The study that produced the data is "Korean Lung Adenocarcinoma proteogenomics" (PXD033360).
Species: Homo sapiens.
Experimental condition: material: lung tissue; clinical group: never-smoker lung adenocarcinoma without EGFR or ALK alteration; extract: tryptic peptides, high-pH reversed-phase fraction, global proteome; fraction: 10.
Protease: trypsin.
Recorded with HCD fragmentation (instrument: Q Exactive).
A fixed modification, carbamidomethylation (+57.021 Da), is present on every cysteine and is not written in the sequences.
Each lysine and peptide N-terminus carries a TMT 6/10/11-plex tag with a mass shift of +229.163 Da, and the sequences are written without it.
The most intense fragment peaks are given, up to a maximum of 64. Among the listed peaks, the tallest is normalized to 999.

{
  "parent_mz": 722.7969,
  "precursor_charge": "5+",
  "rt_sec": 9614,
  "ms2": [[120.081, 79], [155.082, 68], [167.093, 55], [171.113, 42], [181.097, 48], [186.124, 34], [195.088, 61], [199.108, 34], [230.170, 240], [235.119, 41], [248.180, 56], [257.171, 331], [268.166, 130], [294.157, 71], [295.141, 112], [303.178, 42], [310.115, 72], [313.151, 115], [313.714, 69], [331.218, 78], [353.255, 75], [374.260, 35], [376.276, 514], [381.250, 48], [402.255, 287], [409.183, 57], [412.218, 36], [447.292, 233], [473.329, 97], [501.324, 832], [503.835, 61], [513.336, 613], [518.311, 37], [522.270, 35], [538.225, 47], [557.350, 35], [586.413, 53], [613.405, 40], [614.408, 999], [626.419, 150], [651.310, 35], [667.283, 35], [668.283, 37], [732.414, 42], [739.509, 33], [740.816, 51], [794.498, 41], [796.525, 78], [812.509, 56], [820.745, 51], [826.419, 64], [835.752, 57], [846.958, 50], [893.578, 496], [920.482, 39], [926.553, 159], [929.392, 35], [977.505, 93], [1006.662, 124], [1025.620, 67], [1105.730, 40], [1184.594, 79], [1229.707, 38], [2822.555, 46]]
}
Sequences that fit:
1. TAVIPTNVFGPHDNFNIEDGHVLPGLIHK | secure
Mods: only the fixed ones; Calculated mass: 3608.9509 Da; Mass error: -0.8 ppm; Intensity explained: 91%; Cleavages seen: 21 of 28; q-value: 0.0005; Protein match: GDP-L-fucose synthase (GFUS, Q13630); Location: 166-194
What each peak is: 120.081 = imm(F), 155.082 = internal GP, 167.093 = internal GH-CO, 171.113 = internal AV, 181.097 = internal PT-H2O, 195.088 = internal GH, 199.108 = internal PT, 230.170 = whole tag, 235.119 = internal PH, 257.171 = y2 2+, 268.166 = internal LPG, 294.157 = internal GHV, 295.141 = internal PTN-H2O, 310.115 = internal DGH, 313.151 = internal PTN, 313.714 = y3 2+, 331.218 = b1, 374.260 = a2, 376.276 = y1, 381.250 = internal AVIP, 402.255 = b2, 409.183 = internal DGHV, 412.218 = internal PTNV, 447.292 = y6 2+, 473.329 = a3, 501.324 = b3, 503.835 = y7 2+, 513.336 = y2, 518.311 = internal PGLIH, 586.413 = a4, 614.408 = b4, 626.419 = y3, 732.414 = b12 2+, 739.509 = y4, 794.498 = b6-H2O, 796.525 = y5, 812.509 = b6, 835.752 = b21 3+, 846.958 = b14 2+, 893.578 = y6, 920.482 = b15 2+, 926.553 = b7, 977.505 = b16 2+, 1006.662 = y7, 1025.620 = b8, 1105.730 = y8, 1184.594 = b20 2+, 1229.707 = b10